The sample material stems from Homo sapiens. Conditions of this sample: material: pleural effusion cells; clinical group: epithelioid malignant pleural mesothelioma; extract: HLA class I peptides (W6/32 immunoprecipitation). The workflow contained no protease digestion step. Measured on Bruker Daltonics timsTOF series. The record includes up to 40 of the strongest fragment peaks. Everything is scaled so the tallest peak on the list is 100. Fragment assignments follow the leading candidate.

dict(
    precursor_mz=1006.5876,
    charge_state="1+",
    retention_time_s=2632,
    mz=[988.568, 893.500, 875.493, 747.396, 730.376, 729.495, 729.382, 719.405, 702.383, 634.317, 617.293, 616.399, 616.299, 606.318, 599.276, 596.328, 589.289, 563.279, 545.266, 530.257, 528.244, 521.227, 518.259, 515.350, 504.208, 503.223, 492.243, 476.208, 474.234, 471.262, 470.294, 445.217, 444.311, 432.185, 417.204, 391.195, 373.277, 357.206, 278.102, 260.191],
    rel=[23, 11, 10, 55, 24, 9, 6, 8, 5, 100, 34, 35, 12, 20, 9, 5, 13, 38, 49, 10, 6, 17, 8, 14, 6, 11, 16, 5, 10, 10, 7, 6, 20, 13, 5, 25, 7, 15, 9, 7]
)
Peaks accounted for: 260.19 y2, 373.28 y3, 444.31 y4, 515.35 y5, 616.40 y6, 729.50 y7, 391.20 b3, 492.24 b4, 563.28 b5, 634.32 b6, 747.40 b7, 875.49 b8, 474.23 b4-18, 545.27 b5-18, 616.30 b6-18, 617.29 b6-17, 729.38 b7-18, 730.38 b7-17, 606.32 a6, 719.41 a7, 988.57 p-18, 357.21 int(ITAA)
Interpretation: NYITAALKL [0.99]
Modified residues: none
Theoretical neutral mass: 1005.5859 Da
Precursor error: -5.5 ppm
Explained intensity: 77%
Backbone bonds with an ion: 7 of 8
Precursor neutral mass: 1005.580 Da
Order taken from the database: N1-Y2